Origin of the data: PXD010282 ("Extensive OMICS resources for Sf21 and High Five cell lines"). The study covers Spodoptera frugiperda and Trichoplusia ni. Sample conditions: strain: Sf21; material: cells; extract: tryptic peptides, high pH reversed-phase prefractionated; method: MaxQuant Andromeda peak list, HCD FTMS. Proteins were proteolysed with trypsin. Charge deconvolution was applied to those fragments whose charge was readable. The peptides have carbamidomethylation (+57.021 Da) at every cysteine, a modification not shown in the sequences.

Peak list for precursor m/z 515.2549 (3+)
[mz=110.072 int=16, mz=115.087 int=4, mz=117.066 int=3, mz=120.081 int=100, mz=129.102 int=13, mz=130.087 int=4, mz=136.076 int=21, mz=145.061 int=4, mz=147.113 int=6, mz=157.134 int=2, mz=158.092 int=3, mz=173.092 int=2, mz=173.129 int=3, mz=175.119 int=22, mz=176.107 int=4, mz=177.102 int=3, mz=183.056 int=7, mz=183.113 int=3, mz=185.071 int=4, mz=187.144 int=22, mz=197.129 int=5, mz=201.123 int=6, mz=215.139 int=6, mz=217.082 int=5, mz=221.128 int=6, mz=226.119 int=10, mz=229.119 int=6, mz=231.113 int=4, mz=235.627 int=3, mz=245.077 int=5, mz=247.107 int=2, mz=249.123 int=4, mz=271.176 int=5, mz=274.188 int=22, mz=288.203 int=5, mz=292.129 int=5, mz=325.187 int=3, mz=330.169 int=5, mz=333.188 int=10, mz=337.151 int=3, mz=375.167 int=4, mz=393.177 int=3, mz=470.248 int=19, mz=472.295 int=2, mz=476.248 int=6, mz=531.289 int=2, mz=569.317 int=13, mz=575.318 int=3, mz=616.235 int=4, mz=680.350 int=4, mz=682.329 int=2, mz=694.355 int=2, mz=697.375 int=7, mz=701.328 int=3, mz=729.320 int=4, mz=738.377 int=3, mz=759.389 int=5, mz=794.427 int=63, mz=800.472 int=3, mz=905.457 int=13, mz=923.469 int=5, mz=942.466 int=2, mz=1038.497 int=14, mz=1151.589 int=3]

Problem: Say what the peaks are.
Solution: 175.119 is y(1) +R, 333.188 is y(3) +AS, 470.248 is y(4) +H, 235.627 is y(4)^2, 569.317 is y(5) +V, 697.375 is y(6) +Q, 794.427 is y(7) +P, 923.469 is y(8) +E, 1038.497 is y(9) +D, 1151.589 is y(10) +L, 145.061 is b(2) +SG, 292.129 is b(3) +F, 393.177 is b(4) +T, 158.092 is y(1)-NH3, 680.350 is y(6)-NH3, 905.457 is y(8)-H2O, 375.167 is b(4)-H2O, 117.066 is a(2), 187.144 is internal TL-CO, 197.129 is internal TL-H2O, 201.123 is internal LD-CO, 215.139 is internal TL, 217.082 is internal DE-CO, 221.128 is internal FT-CO, 226.119 is internal PQ, 229.119 is internal LD, 231.113 is internal FT-H2O, 245.077 is internal DE, 249.123 is internal FT, 325.187 is internal PQV, 330.169 is internal TLD, 110.072 is H immonium, 120.081 is F immonium

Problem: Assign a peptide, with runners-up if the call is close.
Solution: SGFTLDEPQVHASR, very high, 99%

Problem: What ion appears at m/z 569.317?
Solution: Peak m/z 569.317 -> y(5): the last 5 residues (VHASR), charge 1+.

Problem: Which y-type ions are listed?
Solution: y1, y3, y4, y5, y6, y7, y8, y9 and y10.